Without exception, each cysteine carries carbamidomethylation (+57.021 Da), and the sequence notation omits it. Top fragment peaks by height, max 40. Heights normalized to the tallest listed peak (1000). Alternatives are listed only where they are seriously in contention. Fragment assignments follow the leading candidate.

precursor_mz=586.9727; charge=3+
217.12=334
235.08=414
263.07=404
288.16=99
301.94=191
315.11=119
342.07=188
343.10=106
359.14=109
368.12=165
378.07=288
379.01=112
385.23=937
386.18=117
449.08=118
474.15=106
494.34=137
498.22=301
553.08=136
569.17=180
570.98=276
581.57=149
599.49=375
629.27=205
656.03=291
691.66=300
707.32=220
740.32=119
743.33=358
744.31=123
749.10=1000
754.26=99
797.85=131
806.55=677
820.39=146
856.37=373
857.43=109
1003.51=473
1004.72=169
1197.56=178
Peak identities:
- y13^2, 749.10
- y3, 385.23
- y14^2, 806.55
- y8, 1003.51
- a2, 235.08
- b2, 263.07
- y10^2, 599.49
- y7, 856.37
- y6, 743.33
- y4, 498.22
- y12^2, 691.66
- y11^2, 656.03
- b3, 378.07
- y9^2, 570.98
- y5, 629.27
- y10, 1197.56
- y3-NH3, 368.12
- y14-NH3^2 or y14-H2O^2, 797.85
- y6 13C, 744.31
- y5^2, 315.11
- y13-NH3^2 or y13-H2O^2, 740.32
- b4, 449.08
- y3 13C, 386.18
- y7 13C, 857.43
- y2, 288.16
What it could be:
  FDDAIGHFLNMLPIR: almost certain, 99%
Formula: C81H123N21O21S
Precursor error: +2.2 ppm
Explained intensity: 77%
Bond coverage: 13 of 14
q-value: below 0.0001
From protein: Polyketide synthase PksJ (pksJ, P40806)
Organism: Bacillus subtilis
Observed mass: 1757.896 Da
Stretches of unproven order: I14-R15

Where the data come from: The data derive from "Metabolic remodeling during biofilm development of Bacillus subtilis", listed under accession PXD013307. Sample species: Bacillus subtilis subsp. subtilis NCIB 3610 = ATCC 6051 = DSM 10. Sample details: strain: NCIB 3610; material: pellicle biofilm cells; time: 32 h. Digestion: trypsin. These are HCD spectra. MS2 resolution: low (0.5 m/z tolerance).